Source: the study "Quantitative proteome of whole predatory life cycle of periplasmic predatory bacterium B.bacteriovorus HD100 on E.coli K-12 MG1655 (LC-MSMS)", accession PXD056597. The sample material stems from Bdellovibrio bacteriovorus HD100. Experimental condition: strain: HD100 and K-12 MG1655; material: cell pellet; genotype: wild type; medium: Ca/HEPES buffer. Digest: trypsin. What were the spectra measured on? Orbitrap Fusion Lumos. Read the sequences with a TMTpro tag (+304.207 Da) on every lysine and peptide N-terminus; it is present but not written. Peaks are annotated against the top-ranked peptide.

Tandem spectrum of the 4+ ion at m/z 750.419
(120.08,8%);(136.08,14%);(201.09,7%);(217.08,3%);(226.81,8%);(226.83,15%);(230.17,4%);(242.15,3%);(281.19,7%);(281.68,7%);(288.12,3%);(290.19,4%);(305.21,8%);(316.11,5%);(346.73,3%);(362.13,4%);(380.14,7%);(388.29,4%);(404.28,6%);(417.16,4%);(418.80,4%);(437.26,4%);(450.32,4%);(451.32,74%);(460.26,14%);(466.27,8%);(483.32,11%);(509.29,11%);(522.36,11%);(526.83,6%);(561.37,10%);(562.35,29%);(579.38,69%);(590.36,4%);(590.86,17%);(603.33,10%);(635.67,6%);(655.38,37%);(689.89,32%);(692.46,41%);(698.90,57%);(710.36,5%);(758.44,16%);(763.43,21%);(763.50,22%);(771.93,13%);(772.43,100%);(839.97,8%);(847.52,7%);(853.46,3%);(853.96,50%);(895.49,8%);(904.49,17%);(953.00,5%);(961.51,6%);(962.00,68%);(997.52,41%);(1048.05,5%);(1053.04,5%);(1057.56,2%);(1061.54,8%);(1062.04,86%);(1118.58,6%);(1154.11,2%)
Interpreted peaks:
y_1 +K	451.32
y_2 +Q	579.38
y_2++	290.19
y_3 +L	692.46
y_3++	346.73
y_4 +A	763.50
b_1 +V	404.28
b_2++ +K	418.80
b_3++ +E	483.32
b_4++ +S	526.83
b_5++ +Q	590.86
b_6++ +E	655.38
b_7++ +S	698.90
b_8++ +F	772.43
b_9++ +Y	853.96
b_10++ +T	904.49
b_11++ +D	962.00
b_12++ +A	997.52
b_13++ +E	1062.04
b_14++ +L	1118.58
b_15++ +A	1154.11
y_2-H2O	561.37
y_2-NH3	562.35
y_2-NH3++	281.68
b_7-H2O++	689.89
b_8-H2O++	763.43
b_10-H2O++	895.49
b_11-H2O++	953.00
b_13-H2O++	1053.04
AE internal	201.09
ES internal	217.08
LQ internal	242.15
TDA internal	288.12
DAE internal	316.11
YTD-H2O internal	362.13
YTD internal	380.14
TDAE internal	417.16
immonium F	120.08
immonium Y	136.08
whole tag	305.21
Putative peptide: VKESQESFYTDAELALQK (99%)
Elemental formula: C116[13C]21H219N25[15N]6O42
Monoisotopic mass: 2997.6481 Da
Cleavages seen: 17 of 17
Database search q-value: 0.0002
Source protein: Uncharacterized protein (Bd0150, Q6MRD7)
Species: Bdellovibrio bacteriovorus
Residues the ladder does not order: none